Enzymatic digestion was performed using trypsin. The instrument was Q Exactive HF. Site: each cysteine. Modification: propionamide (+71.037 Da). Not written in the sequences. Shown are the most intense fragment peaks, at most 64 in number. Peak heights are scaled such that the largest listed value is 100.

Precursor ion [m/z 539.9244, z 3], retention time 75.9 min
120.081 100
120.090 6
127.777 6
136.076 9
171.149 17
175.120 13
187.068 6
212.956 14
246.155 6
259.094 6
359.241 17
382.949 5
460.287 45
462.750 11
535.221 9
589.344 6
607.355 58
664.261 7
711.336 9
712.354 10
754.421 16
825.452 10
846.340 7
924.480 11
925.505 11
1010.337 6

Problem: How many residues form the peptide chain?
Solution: 14 residues.

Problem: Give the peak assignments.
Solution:
120.081,imm(F)
607.355,y5
460.287,y4
359.241,y3
754.421,y6
175.120,y1
825.452,y7
535.221,b5
664.261,b6
846.340,b8-H2O
246.155,y2
259.094,int. EE
589.344,y5-H2O

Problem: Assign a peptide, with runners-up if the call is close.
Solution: SSM(ox)NVEEAFFTLAR (99%)

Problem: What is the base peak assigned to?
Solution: Assignment for m/z 120.081: imm(F), i.e. the immonium ion of phenylalanine.

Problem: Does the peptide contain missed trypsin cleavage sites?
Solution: There are none.

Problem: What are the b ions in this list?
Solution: b5 and b6.